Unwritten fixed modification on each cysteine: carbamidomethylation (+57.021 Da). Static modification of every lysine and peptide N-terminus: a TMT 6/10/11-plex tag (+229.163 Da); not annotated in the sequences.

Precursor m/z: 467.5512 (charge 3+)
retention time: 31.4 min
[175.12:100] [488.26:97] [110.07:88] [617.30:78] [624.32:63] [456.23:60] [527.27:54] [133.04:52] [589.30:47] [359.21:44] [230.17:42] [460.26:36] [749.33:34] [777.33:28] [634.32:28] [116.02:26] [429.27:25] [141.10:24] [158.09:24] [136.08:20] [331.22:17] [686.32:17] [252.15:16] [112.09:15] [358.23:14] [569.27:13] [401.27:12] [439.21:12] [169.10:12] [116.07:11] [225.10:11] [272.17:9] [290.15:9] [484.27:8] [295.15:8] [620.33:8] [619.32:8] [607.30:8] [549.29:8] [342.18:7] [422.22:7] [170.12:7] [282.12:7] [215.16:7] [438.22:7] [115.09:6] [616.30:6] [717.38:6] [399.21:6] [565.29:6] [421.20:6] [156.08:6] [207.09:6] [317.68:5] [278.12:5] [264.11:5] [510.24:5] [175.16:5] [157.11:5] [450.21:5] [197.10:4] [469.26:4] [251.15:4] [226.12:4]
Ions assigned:
- y(1), 175.12
- y(3), 399.21
- y(4), 456.23
- y(5), 527.27
- y(6), 624.32
- b(1), 359.21
- b(2), 488.26
- b(3), 617.30
- b(4), 777.33
- y(1)-H2O, 157.11
- y(1)-NH3, 158.09
- y(2)-NH3, 295.15
- y(4)-H2O, 438.22
- y(4)-NH3, 439.21
- y(5)-NH3, 510.24
- y(6)-NH3, 607.30
- a(1), 331.22
- a(2), 460.26
- a(3), 589.30
- a(4), 749.33
- internal PA-CO, 141.10
- internal PA, 169.10
- internal SH-CO, 197.10
- internal SH-H2O, 207.09
- internal SH, 225.10
- internal PAG, 226.12
- internal GSH-H2O, 264.11
- internal GSH, 282.12
- internal PAGSH, 450.21
- immonium H, 110.07
- immonium R-NH3, 112.09
- immonium C(cam), 133.04
- whole tag, 230.17
First choice: EEECPAGSHR (firm)
Formula: C53[13C]4H90N17[15N]O21S
Theoretical neutral mass: 1399.6353 Da
Share of listed intensity explained: 76%
Cleavages seen: 8 of 9
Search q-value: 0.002
Source protein: Tumor necrosis factor receptor superfamily member 10D (TNFRSF10D, Q9UBN6)
Order not fixed by the main ion series: S8-H9

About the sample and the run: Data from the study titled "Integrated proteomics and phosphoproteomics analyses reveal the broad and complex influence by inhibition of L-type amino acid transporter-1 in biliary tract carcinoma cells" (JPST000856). Organism of origin: Homo sapiens. Conditions of this sample: strain: KKU-213; material: biliary tract cancer cells; extract: whole proteome. Digestion was done with trypsin. Spectrometer: Q Exactive.